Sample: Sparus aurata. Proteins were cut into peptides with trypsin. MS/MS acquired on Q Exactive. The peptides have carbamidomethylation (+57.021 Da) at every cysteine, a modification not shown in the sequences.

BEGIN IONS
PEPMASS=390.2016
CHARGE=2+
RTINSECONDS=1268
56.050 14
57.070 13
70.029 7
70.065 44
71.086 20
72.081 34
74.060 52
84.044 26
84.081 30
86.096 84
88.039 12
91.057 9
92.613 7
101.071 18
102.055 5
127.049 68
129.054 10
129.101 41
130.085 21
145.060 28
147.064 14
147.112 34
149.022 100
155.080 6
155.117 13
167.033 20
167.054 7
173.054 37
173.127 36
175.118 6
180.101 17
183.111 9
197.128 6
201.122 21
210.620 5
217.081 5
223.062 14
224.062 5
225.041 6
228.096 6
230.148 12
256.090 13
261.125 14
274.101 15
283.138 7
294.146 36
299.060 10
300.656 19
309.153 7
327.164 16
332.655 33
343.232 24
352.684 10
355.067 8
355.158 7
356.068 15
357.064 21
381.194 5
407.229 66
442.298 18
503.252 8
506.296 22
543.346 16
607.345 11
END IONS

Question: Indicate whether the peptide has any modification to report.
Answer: Affirmative: oxidation on M6.

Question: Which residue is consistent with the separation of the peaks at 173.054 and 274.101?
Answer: The spacing comes out at 101.047. That corresponds to threonine (T), residue mass 101.048.

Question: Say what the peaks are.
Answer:
* 72.081 = imm(V)
* 74.060 = imm(T)
* 84.081 = imm(K-NH3)
* 86.096 = imm(L/I)
* 88.039 = imm(D)
* 129.101 = y1-H2O
* 130.085 = y1-NH3
* 145.060 = a2
* 147.112 = y1
* 173.054 = b2
* 230.148 = y2-CH4SO
* 256.090 = b3-H2O
* 274.101 = b3
* 294.146 = y2
* 343.232 = y3-CH4SO
* 352.684 = y6-H2O 2+
* 355.158 = b4-H2O
* 381.194 = precursor-H2O 2+
* 407.229 = y3
* 442.298 = y4-CH4SO
* 506.296 = y4
* 543.346 = y5-CH4SO
* 607.345 = y5

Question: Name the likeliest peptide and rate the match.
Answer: GDTVLM(ox)K (very high)

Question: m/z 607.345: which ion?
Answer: m/z 607.345: y5, the last 5 residues (TVLMK), charge 1+.

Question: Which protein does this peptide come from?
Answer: Transitional endoplasmic reticulum ATPase (VCP, A0A671VWG5), residues 54 to 60.

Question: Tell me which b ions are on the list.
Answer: b2 and b3.

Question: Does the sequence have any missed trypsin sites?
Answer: Zero.